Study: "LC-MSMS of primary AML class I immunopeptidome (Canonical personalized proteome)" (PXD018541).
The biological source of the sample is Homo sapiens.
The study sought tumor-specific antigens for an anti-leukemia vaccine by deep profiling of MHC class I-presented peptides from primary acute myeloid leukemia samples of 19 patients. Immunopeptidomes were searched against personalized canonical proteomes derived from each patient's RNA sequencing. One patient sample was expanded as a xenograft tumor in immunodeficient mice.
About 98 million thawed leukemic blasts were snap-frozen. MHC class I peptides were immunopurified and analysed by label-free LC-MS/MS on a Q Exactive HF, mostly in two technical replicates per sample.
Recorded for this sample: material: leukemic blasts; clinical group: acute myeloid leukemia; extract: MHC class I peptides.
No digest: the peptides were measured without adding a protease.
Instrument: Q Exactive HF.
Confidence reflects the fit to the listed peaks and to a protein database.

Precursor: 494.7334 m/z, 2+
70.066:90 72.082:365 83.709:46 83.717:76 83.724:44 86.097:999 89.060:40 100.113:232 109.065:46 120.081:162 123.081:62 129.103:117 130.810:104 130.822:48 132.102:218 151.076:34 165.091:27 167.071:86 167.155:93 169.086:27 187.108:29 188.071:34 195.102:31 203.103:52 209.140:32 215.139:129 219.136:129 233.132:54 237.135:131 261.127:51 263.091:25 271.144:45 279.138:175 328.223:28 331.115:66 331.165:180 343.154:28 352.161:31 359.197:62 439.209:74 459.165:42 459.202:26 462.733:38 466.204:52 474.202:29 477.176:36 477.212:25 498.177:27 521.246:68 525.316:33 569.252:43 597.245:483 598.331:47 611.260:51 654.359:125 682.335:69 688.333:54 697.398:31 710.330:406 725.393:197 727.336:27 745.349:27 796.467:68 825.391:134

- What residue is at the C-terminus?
  L/I = leucine or isoleucine.

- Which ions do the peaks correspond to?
  imm V 72.082; imm L/I 86.097; y1+ 132.102; a2+ 209.140; y2-CH4SO+ 215.139; b2+ 237.135; y2-H2O+ 261.127; y2+ 279.138; y3-CH4SO+ 328.223; b3+ 352.161; parent-CH4SO++ 462.733; b5+ 466.204; a6+ 569.252; b6+ 597.245; a7+ 682.335; y7-CH4SO+ 688.333; b7+ 710.330; y8-CH4SO+ 825.391

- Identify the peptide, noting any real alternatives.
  {"VHDGGMLM(ox)L": 0.99}

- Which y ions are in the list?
  y1 and y2.

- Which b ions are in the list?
  b2, b3, b5, b6 and b7.

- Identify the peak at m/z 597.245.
  Identity of m/z 597.245: b6+ - the first 6 residues (VHDGGM), charge 1+.